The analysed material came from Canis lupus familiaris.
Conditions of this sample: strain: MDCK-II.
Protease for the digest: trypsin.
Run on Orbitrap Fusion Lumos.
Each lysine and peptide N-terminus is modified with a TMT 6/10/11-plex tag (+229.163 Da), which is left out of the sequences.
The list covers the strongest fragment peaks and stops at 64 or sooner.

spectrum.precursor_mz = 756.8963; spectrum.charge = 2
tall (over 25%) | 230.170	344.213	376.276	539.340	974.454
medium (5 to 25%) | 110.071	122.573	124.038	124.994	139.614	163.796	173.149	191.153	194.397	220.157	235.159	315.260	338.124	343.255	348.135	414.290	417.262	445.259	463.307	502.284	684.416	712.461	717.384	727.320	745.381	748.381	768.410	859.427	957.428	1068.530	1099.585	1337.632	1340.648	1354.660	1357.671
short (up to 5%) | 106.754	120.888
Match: NTGGWNDYK
Certainty: almost certain, 99%
Modified residues: only the fixed ones | Formula: C62[13C]8H103N15[15N]2O20 | Mass error: +0.4 ppm | Intensity explained: 63% | Bonds covered: 7 of 8 | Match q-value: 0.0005 | Species: Canis lupus
Peaks accounted for:
- y1 +K, 376.276
- y2 +Y, 539.340
- y4 +ND, 768.410
- y7 +GGW, 1068.530
- b1 +N, 344.213
- b2 +T, 445.259
- b3 +G, 502.284
- b5 +GW, 745.381
- b6 +N, 859.427
- b7 +D, 974.454
- b7-NH3, 957.428
- a2, 417.262
- a5, 717.384
- precursor-NH3 2+, 748.381
- cleaved tag, 230.170